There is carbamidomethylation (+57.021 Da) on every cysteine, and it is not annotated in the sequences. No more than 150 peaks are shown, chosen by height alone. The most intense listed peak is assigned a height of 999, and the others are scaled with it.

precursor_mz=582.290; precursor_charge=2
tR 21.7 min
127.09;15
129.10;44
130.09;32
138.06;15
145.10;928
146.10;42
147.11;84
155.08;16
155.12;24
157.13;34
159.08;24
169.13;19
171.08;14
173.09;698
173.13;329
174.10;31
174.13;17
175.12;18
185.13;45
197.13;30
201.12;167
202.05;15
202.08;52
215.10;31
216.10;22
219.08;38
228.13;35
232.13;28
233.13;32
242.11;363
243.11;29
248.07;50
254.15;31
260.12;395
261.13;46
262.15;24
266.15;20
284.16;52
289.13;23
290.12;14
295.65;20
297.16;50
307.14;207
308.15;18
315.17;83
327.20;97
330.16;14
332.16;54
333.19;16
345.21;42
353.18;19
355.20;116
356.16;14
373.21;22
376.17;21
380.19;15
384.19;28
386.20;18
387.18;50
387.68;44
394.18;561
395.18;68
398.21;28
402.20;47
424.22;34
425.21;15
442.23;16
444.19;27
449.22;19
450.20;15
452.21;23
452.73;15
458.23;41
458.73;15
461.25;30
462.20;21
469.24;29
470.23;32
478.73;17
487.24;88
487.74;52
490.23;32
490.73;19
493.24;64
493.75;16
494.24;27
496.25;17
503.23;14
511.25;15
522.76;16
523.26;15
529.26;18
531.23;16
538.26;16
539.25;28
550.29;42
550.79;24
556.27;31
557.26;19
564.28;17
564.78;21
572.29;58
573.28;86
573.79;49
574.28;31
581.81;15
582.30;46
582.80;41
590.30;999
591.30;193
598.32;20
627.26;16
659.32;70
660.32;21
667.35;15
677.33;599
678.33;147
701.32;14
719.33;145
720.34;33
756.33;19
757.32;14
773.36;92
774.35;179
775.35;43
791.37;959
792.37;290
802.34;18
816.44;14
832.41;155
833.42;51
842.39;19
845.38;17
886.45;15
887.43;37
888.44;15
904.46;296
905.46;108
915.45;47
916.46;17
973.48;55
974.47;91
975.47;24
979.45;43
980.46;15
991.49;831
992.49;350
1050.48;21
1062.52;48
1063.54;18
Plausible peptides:
1. TASLNSPVSCK (very strong)
Mods: only the fixed ones | Monoisotopic mass: 1162.5652 Da | Explained intensity: 84%
Peak identities: 129.10 -> y1-H2O, 130.09 -> y1-NH3, 145.10 -> a2, 146.10 -> a2 13C, 147.11 -> y1, 155.08 -> b2-H2O, 159.08 -> internal AS, 169.13 -> internal PV-CO, 173.09 -> b2, 173.13 -> internal SL-CO, 174.10 -> b2 13C, 174.13 -> internal SL-CO 13C, 197.13 -> internal PV, 201.12 -> internal SL, 202.08 -> internal NS, 228.13 -> internal LN, 232.13 -> a3, 242.11 -> b3-H2O, 248.07 -> internal SC, 260.12 -> b3, 261.13 -> b3 13C, 266.15 -> internal SPV-H2O, 284.16 -> internal SPV, 289.13 -> y2-H2O, 290.12 -> y2-NH3, 295.65 -> y5(2+), 297.16 -> internal SLN-H2O, 307.14 -> y2, 308.15 -> y2 13C, 315.17 -> internal SLN, 330.16 -> y6-H2O(2+), 345.21 -> a4, 355.20 -> b4-H2O, 373.21 -> b4, 376.17 -> y3-H2O, 386.20 -> internal ASLN, 387.18 -> y7-H2O(2+), 387.68 -> y7-NH3(2+), 394.18 -> y3, 395.18 -> y3 13C, 398.21 -> internal NSPV, 402.20 -> internal SLNS, 452.73 -> y8(2+), 469.24 -> b5-H2O, 470.23 -> b5-NH3, 493.24 -> y4, 494.24 -> y4 13C, 496.25 -> y9(2+), 522.76 -> y10-H2O(2+), 523.26 -> y10-NH3(2+), 556.27 -> b6-H2O, 557.26 -> b6-NH3, 572.29 -> y5-H2O, 573.28 -> parent-H2O(2+), 573.79 -> parent-H2O(2+) 13C, 574.28 -> b6, 590.30 -> y5, 591.30 -> y5 13C, 659.32 -> y6-H2O, 660.32 -> y6-H2O 13C, 677.33 -> y6, 678.33 -> y6 13C, 773.36 -> y7-H2O, 774.35 -> y7-NH3, 775.35 -> y7-NH3 13C, 791.37 -> y7, 792.37 -> y7 13C, 886.45 -> y8-H2O, 887.43 -> y8-NH3, 904.46 -> y8, 905.46 -> y8 13C, 973.48 -> y9-H2O, 974.47 -> y9-NH3, 975.47 -> y9-NH3 13C, 991.49 -> y9, 992.49 -> y9 13C, 1062.52 -> y10, 1063.54 -> y10 13C

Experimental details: Fragmentation = HCD. The sample consists of synthetic peptides.